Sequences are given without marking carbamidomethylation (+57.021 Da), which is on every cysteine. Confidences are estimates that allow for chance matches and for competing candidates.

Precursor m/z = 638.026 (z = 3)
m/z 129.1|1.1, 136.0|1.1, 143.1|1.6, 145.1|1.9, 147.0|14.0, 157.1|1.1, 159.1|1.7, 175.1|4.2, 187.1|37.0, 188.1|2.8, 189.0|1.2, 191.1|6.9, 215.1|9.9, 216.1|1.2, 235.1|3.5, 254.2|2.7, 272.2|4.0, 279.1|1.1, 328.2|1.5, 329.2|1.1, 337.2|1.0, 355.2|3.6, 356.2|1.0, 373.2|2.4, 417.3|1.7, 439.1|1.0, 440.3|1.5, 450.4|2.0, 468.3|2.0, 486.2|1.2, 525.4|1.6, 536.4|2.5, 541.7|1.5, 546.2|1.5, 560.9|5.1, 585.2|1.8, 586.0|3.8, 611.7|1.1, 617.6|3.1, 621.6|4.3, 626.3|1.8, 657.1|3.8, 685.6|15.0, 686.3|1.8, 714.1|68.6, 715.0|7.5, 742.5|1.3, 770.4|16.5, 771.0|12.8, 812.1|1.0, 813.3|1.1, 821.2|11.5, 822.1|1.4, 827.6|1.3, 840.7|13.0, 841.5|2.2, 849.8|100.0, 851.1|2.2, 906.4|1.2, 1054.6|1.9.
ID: TLGTLGGAAVGALAGREIER 99%
Mods: none
Elemental formula: C81H142N26O27
Monoisotopic mass: 1911.0538 Da
Matched intensity: 75%
Backbone bonds with an ion: 10 of 19
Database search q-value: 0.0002
Precursor neutral mass: 1911.056 Da
Residues whose order the peaks leave open: T1-L2, G11-E19
Peaks accounted for:
  175.1 y1
  536.4 y10^2+
  586.0 y11^2+
  621.6 y12^2+
  657.1 y13^2+
  685.6 y14^2+
  714.1 y15^2+
  770.4 y16^2+
  821.2 y17^2+
  849.8 y18^2+
  215.1 b2
  272.2 b3
  373.2 b4
  840.7 y18-H2O^2+
  254.2 b3-H2O
  355.2 b4-H2O
  468.3 b5-H2O
  187.1 a2
  356.2 b4-H2O M+1

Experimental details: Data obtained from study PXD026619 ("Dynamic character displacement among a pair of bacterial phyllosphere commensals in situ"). Species in the dataset: Rhizobium sp. Leaf68 and Sphingomonas sp. Leaf257. The protease used was trypsin. Measured on Orbitrap Fusion (HCD). Fragment masses are of low resolution, good to about 0.5 m/z.